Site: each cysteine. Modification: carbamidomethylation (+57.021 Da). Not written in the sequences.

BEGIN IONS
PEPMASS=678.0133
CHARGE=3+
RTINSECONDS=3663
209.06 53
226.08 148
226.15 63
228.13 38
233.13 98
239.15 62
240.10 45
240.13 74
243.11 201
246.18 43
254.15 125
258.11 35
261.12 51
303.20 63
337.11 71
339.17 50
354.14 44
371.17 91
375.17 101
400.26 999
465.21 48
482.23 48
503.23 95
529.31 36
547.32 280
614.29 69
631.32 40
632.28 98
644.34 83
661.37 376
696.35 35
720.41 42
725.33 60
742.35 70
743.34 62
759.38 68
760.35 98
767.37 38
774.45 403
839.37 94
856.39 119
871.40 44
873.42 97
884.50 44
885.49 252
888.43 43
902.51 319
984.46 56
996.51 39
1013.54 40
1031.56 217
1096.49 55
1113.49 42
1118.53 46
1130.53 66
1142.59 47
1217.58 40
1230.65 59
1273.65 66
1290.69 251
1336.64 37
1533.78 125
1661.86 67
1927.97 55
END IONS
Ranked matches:
1. NQQKPYNQEQLNFPGVK 0.99
Chemical formula: C90H138N26O28
Calculated mass: 2031.0174 Da
Mass error: +0.3 ppm
Matched intensity: 73%
Bonds covered: 13 of 16
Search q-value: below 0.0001
Source protein: Hemocyanin C-terminal domain-containing protein (g.21748, A0A1B6F5E8)
Residues: 16-32
Precursor neutral mass: 2031.018 Da
Interpreted peaks:
b2-NH3 226.08
internal KP 226.15
internal LN 228.13
internal PY-CO 233.13
internal QE-H2O 240.10
b2 243.11
y2 246.18
internal PGV 254.15
internal QE 258.11
internal PY 261.12
y3 303.20
b3-NH3 354.14
b3 371.17
internal PYN 375.17
y4 400.26
b4-NH3 482.23
y5 547.32
y6-NH3 644.34
y6 661.37
b6-NH3 742.35
b6 759.38
y7 774.45
b7-NH3 856.39
b7 873.42
y8-NH3 885.49
y8 902.51
b8-NH3 984.46
y9-H2O 1013.54
y9 1031.56
b9-NH3 1113.49
b9 1130.53
y10-NH3 1142.59
y11 1273.65
y13 1533.78
y14 1661.86

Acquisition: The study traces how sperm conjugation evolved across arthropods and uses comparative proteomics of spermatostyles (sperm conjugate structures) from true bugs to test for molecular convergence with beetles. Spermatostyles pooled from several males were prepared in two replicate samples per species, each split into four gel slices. The sample: organism: Cuerna striata; material: spermatostyles (pooled from several males); extract: SDS-PAGE gel slice, in-gel tryptic digest; fraction: gel slice 4. The enzyme used for digestion was trypsin. Measurements were performed with Orbitrap Fusion Lumos as the instrument.